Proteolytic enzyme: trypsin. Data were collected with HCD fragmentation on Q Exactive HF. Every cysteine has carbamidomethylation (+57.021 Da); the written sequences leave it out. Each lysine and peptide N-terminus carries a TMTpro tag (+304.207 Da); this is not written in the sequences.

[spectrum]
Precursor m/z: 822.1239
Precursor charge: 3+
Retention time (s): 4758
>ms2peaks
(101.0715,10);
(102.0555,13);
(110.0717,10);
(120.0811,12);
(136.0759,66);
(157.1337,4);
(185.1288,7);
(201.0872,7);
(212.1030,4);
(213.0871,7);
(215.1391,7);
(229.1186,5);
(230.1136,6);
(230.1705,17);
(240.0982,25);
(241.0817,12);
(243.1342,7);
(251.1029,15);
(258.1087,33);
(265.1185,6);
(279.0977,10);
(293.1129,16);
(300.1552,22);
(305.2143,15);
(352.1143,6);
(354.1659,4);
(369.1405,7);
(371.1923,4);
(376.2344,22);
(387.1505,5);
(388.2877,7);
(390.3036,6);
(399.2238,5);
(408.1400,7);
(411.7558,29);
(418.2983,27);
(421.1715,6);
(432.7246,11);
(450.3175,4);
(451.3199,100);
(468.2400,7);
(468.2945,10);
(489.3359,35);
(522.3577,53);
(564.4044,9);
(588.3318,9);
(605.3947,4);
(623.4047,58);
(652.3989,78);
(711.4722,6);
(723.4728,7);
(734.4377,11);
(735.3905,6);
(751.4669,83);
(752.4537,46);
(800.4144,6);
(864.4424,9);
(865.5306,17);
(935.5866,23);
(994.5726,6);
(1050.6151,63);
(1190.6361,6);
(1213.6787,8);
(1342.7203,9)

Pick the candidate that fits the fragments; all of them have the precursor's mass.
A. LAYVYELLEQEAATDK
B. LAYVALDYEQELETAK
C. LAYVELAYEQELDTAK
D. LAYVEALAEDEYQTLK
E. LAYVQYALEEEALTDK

B - LAYVALDYEQELETAK.

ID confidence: 99%
Ions assigned: {"y1": 451.3199, "y2": 522.3577, "y3": 623.4047, "y4": 752.4537, "y5": 865.5306, "y6": 994.5726, "b1": 418.2983, "b2": 489.3359, "b3": 652.3989, "b4": 751.4669, "b6": 935.5866, "b7": 1050.6151, "b8": 1213.6787, "b9": 1342.7203, "y3-H2O": 605.3947, "y4-H2O": 734.4377, "a1": 390.3036, "a4": 723.4728, "int(AL-CO)": 157.1337, "int(AL)": 185.1288, "int(EL-CO)": 215.1391, "int(LD)": 229.1186, "int(EQ-CO)": 230.1136, "int(EQ-H2O)": 240.0982, "int(EL)": 243.1342, "int(DY-CO)": 251.1029, "int(EQ)": 258.1087, "int(YE-CO)": 265.1185, "int(DY)": 279.0977, "int(YE)": 293.1129, "int(ALD)": 300.1552, "int(EQE-H2O)": 369.1405, "int(QEL)": 371.1923, "int(EQE)": 387.1505, "int(VALD)": 399.2238, "int(DYE)": 408.1400, "int(YEQ)": 421.1715, "immonium Q": 101.0715, "immonium E": 102.0555, "immonium Y": 136.0759, "whole tag": 305.2143}